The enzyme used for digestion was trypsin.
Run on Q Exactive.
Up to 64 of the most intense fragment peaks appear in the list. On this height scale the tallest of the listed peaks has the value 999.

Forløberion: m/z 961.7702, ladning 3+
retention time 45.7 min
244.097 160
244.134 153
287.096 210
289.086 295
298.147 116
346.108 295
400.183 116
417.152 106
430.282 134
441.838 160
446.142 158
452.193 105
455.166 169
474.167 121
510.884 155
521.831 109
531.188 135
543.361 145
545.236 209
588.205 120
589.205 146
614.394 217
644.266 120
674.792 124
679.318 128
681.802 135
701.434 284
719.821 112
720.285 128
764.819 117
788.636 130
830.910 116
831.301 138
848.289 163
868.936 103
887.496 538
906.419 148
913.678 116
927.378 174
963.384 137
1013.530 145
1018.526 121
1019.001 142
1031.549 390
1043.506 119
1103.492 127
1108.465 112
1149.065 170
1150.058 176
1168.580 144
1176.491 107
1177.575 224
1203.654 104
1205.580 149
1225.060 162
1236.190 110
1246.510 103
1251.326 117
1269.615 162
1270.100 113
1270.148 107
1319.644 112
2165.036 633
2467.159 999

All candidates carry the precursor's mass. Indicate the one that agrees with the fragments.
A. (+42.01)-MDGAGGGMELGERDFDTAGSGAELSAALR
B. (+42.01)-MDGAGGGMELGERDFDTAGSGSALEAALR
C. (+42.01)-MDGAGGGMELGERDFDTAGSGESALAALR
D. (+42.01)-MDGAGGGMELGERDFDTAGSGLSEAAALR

(+42.01)-MDGAGGGMELGERDFDTAGSGESALAALR, labeled C.

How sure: 0.99
Annotated peaks: 430.282 -> y4; 543.361 -> y5; 614.394 -> y6; 701.434 -> y7; 887.496 -> y9; 1031.549 -> y11; 1203.654 -> y13; 868.936 -> y17++; 1018.526 -> y20++; 2165.036 -> y21; 1205.580 -> y24++; 2467.159 -> y25; 1269.615 -> y26++; 289.086 -> b2; 346.108 -> b3; 417.152 -> b4; 474.167 -> b5; 531.188 -> b6; 588.205 -> b7; 848.289 -> b9; 1013.530 -> y11-H2O; 1225.060 -> y25-H2O++